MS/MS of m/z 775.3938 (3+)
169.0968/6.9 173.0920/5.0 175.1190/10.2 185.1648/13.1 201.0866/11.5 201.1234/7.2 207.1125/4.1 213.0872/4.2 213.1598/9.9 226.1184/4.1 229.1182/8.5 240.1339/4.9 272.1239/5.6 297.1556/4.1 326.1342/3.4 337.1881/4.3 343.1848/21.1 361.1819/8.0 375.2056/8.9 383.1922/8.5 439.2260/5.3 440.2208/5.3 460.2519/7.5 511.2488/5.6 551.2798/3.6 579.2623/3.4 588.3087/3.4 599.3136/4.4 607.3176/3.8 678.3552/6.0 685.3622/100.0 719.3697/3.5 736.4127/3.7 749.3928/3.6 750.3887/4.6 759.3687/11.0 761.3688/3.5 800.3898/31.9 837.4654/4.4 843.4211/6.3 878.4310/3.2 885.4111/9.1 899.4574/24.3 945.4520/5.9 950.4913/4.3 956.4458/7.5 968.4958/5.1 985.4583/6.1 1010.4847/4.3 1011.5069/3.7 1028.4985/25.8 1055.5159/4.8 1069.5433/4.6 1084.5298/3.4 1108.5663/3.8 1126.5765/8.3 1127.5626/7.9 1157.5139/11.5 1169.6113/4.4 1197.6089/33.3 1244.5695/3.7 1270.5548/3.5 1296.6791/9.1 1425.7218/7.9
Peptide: VLWSLHTMTGAVEVDPQVADR
How sure: 0.99
Other candidates: -
Modifications: none | Monoisotopic mass: 2323.1631 Da | Backbone bonds with an ion: 15 of 20 | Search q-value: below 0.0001 | Species: Paracoccus denitrificans | Residues the ladder does not order: V1-L2, W3-H6, A19-D20
Marked peaks:
m/z 175.1190: y(1)
m/z 185.1648: a(2)
m/z 201.1234: internal SL
m/z 213.0872: internal DP
m/z 213.1598: b(2)
m/z 226.1184: internal PQ
m/z 229.1182: internal VE
m/z 343.1848: y(6)++
m/z 361.1819: y(3)
m/z 460.2519: y(4)
m/z 588.3087: y(5)
m/z 599.3136: b(11)++
m/z 685.3622: y(6)
m/z 736.4127: b(6)
m/z 800.3898: y(7)
m/z 837.4654: b(7)
m/z 899.4574: y(8)
m/z 950.4913: b(8)-H2O
m/z 968.4958: b(8)
m/z 1010.4847: y(9)-H2O
m/z 1028.4985: y(9)
m/z 1069.5433: b(9)
m/z 1108.5663: b(10)-H2O
m/z 1126.5765: b(10)
m/z 1127.5626: y(10)
m/z 1169.6113: a(11)
m/z 1197.6089: b(11)
m/z 1296.6791: b(12)
m/z 1425.7218: b(13)
Likely co-fragmented peptide: AEAPAAPAQAAAPAPAPVADLSPDWPEGTPMK (4+), giving b(2) 201.0866, b(3) 272.1239, y(3) 375.2056, b(6) 511.2488, y(7) 759.3687, b(10) 878.4310, y(8) 945.4520, y(11) 1244.5695

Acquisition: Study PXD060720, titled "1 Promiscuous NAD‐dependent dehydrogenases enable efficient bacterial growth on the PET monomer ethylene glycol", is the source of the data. Organism of origin: Paracoccus denitrificans SD1. Experimental condition: material: cells. The digesting enzyme was trypsin. These are HCD spectra acquired on Orbitrap Exploris 480.